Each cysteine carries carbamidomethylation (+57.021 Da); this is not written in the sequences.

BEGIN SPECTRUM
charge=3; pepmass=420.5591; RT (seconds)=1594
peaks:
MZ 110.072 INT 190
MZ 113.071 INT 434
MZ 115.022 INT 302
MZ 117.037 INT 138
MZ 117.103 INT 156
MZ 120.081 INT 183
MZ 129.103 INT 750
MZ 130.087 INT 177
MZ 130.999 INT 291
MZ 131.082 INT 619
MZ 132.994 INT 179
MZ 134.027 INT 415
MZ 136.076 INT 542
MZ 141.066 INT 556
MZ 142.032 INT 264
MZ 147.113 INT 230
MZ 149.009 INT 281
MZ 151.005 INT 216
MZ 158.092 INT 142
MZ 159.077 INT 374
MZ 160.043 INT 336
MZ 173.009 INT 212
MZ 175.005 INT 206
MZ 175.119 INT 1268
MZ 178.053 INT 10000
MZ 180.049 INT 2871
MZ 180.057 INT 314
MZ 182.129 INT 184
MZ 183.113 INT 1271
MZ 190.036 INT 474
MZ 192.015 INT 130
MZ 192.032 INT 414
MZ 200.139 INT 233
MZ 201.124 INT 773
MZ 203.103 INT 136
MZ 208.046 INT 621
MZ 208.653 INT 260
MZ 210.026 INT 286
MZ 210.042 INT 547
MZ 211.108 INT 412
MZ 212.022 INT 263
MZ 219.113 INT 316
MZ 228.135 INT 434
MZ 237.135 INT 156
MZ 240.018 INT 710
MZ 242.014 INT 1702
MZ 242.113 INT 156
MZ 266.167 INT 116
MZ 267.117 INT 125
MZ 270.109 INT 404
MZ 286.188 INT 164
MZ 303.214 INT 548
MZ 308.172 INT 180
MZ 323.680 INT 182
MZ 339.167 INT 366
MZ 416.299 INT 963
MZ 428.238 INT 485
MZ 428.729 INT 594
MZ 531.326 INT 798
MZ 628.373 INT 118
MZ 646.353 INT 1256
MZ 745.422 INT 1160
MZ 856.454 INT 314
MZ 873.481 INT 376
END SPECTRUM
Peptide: GTEVQVDDIKR
Match confidence: 99%
Calculated mass: 1258.6517 Da
Mass error: +3.0 ppm
Share of listed intensity explained: 28%
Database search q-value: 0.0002
Residues whose order the peaks leave open: G1-T2, E3-V4
Peak annotations: {"y(1)": 175.119, "y(2)": 303.214, "y(3)": 416.299, "y(3)²⁺": 208.653, "y(4)": 531.326, "y(4)²⁺": 266.167, "y(5)": 646.353, "y(5)²⁺": 323.680, "y(6)": 745.422, "y(7)": 873.481, "b(2)": 159.077, "y(1)-NH3": 158.092, "y(2)-NH3": 286.188, "y(3)-NH3²⁺": 200.139, "y(7)-NH3": 856.454, "y(7)-H2O²⁺": 428.238, "y(7)-NH3²⁺": 428.729, "b(2)-H2O": 141.066, "b(3)-H2O": 270.109, "a(2)": 131.082}

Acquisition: Taxonomy: Mus musculus. For digestion, trypsin was used. Recorded with HCD fragmentation (instrument: Q Exactive HF).